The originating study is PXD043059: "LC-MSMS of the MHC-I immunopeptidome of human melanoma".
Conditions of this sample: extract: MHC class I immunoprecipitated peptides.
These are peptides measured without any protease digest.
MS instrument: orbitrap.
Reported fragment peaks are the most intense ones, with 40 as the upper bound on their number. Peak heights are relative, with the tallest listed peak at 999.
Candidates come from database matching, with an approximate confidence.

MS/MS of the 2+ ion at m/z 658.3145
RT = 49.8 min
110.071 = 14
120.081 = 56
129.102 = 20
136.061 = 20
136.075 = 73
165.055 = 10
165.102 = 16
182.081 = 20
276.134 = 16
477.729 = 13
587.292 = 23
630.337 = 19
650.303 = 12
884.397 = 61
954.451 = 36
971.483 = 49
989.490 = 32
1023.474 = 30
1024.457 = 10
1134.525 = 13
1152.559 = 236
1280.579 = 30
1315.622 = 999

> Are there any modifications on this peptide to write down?
Negative.

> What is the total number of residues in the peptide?
Peptide length = 9 residues.

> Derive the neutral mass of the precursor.
1314.614 Da, i.e. (m/z − 1.00728) × 2.

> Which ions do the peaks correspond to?
p: 1315.622
imm(Y): 136.075
y6: 884.397
imm(F): 120.081
b7: 971.483
b7-NH3: 954.451
y7-NH3: 1023.474
y1: 182.081
b2: 276.134
b7-NH3 2+: 477.729

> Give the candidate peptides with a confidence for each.
* FQRGYYRYY | 0.99

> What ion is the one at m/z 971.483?
The ion at m/z 971.483 is b7, corresponding to the first 7 residues (FQRGYYR), charge 1+.

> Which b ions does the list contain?
b2 and b7.

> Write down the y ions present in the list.
y1 and y6.

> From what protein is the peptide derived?
ATP synthase F(0) complex subunit f, mitochondrial (ATP5MF, P56134), residues 44 to 52.